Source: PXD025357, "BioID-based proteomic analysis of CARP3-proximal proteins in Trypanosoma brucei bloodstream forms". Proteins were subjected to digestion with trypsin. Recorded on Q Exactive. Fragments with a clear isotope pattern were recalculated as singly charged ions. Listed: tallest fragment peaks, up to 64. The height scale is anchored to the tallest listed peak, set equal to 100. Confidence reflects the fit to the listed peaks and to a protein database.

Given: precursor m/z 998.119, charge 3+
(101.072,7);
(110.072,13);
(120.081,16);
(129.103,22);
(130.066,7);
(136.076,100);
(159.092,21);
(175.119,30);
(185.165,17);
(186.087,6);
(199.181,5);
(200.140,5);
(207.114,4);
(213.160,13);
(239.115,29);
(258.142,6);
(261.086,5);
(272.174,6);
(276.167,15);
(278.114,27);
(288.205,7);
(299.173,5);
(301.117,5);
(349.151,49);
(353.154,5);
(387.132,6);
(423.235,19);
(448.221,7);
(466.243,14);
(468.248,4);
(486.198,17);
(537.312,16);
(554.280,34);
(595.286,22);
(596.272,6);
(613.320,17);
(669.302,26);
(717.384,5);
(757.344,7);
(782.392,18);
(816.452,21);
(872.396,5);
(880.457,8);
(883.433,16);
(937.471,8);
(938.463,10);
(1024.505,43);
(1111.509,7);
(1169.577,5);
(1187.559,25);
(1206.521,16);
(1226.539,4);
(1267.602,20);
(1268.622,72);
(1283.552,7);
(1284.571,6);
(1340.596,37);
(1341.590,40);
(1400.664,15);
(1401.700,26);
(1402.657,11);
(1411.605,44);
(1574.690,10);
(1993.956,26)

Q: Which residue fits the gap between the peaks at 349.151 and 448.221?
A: Delta = 99.070; match: valine (V) (residue mass 99.068).

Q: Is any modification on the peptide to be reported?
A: The answer is no.

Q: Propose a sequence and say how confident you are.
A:
  YNAVSWNAQGDVLYAGGDNNTLDMFTR - 0.99

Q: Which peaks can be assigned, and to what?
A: imm(Y) 136.076, b3 349.151, y12 13C 1341.590, y12 1340.596, y4 554.280, y1 175.119, b2 278.114, y5 669.302, imm(W) 159.092, y3 423.235, y6 782.392, internal VL-CO 185.165, b11 1206.521, imm(F) 120.081, y7 883.433, y2 276.167, b13-H2O 1400.664, internal VL 213.160, y14 1574.690, imm(Q) 101.072, y9 1111.509, y11 1283.552, b4 448.221, internal NA 186.087, b2-NH3 261.086, y10 1226.539

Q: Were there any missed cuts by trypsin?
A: Zero missed sites.

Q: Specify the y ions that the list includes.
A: y1, y2, y3, y4, y5, y6, y7, y9, y10, y11, y12 and y14.